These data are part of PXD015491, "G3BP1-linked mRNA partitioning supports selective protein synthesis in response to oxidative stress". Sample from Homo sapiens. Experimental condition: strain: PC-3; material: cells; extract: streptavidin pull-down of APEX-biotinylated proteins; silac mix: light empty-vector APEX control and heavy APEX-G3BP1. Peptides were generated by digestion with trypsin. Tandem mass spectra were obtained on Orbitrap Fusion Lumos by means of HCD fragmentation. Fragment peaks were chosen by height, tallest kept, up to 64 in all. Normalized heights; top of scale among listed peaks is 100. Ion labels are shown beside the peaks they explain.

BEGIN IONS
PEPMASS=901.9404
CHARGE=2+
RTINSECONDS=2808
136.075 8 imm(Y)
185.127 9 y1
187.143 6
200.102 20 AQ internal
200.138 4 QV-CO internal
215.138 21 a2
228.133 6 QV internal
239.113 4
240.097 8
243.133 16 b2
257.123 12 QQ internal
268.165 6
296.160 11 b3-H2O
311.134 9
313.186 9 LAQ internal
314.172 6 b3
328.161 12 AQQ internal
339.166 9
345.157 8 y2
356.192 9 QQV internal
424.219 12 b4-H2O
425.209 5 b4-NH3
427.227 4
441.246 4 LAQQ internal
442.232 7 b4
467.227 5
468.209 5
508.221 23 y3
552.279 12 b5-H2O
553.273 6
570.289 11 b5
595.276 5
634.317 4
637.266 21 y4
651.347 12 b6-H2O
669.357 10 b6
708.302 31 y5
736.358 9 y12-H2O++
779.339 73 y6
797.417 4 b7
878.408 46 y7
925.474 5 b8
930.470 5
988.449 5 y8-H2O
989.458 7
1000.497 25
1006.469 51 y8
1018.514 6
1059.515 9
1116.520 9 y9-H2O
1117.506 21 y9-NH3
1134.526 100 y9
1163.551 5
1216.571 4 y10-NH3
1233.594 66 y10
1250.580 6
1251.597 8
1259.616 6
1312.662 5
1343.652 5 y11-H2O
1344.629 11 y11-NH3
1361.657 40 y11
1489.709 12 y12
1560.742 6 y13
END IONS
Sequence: ELAQQVQQVAAEYC(cam)R(+10)
Assignment confidence: 0.99
Chemical formula: C69[13C]6H121N19[15N]4O26S; Monoisotopic mass: 1801.8657 Da; Matched intensity: 84%; Bonds covered: 13 of 14; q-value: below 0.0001; Protein: Probable ATP-dependent RNA helicase DDX5 (DDX5, P17844)